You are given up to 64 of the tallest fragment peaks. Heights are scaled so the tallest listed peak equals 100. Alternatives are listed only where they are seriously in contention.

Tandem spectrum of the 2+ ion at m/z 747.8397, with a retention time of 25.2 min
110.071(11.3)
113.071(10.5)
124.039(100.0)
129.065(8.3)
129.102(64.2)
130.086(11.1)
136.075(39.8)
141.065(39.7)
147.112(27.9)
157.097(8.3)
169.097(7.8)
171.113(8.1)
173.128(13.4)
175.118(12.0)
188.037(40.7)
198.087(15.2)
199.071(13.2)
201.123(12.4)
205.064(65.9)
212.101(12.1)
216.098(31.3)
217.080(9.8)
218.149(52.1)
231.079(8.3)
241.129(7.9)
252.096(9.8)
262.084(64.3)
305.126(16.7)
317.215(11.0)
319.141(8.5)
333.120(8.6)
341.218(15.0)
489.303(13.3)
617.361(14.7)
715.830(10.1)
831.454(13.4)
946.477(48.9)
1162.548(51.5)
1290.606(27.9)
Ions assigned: 147.11 y1 +K, 218.15 y2 +A, 317.22 y3 +V, 489.30 y5 +TA, 617.36 y6 +Q, 831.45 y8 +DV, 946.48 y9 +D, 1162.55 y11 +SE, 1290.61 y13 +GA, 205.06 b2 +GM(ox), 262.08 b3 +G, 333.12 b4 +A, 129.10 y1-H2O, 130.09 y1-NH3, 201.12 y2-NH3, 141.07 b2-CH4SO, 198.09 b3-CH4SO, 305.13 a4, 129.07 GA internal, 171.11 AV internal, 199.07 SE-H2O internal, 216.10 GAS internal, 217.08 SE internal
Rank 1: GM(ox)GASEDDVQTAVAK
Reliability: secure, 99%
Chemical formula: C59H99N17O26S
Calculated monoisotopic mass: 1493.6668 Da
Error: -1.3 ppm
Matched intensity: 67%
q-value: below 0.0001
Protein match: Ketosynthase family 3 (KS3) domain-containing protein (PANT1444_LOCUS21602, A0A7S0I5Z8)
Order not shown by the fragments: G1-M2, S5-E6, D8-V9, T11-A12

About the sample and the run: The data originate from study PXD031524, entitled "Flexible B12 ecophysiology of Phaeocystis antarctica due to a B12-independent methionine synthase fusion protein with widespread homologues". The specimen is from Phaeocystis antarctica. Digestion was done with trypsin. Instrument used: Q Exactive.